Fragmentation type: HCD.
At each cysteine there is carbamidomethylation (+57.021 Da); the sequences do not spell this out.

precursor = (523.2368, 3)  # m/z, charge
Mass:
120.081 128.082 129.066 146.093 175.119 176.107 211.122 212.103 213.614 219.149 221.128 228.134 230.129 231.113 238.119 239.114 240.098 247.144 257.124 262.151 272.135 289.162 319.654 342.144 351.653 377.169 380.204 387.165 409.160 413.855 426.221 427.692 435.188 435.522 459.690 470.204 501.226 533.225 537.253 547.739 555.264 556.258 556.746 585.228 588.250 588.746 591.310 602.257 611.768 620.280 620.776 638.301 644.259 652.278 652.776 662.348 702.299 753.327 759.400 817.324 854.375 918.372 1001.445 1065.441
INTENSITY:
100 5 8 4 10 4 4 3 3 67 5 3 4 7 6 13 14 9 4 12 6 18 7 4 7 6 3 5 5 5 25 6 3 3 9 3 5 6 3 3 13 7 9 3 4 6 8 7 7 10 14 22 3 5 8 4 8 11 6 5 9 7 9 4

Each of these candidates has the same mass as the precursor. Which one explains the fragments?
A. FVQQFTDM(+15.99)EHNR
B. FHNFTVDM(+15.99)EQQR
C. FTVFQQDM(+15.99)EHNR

A - FVQQFTDM(+15.99)EHNR. Matches (b and y ions) = 13 for A, 1 for B and 9 for C.

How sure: 99%
Fragment annotation:
imm. F 120.081
y1 175.119
y3^2 213.614
a2 219.149
VQ internal 228.134
b2 247.144
QQ internal 257.124
y2-NH3 272.135
y2 289.162
y5-CH4SO^2 319.654
y5^2 351.653
y3 426.221
y7-CH4SO^2 427.692
y7^2 459.690
y8-CH4SO^2 501.226
y8^2 533.225
y4-H2O 537.253
y4 555.264
y9-H2O^2 588.250
y9-NH3^2 588.746
y5-CH4SO 638.301
y10-H2O^2 652.278
y10-NH3^2 652.776
y5 702.299
y6-CH4SO 753.327
y6 817.324
y7-CH4SO 854.375
y7 918.372
y8-CH4SO 1001.445
y8 1065.441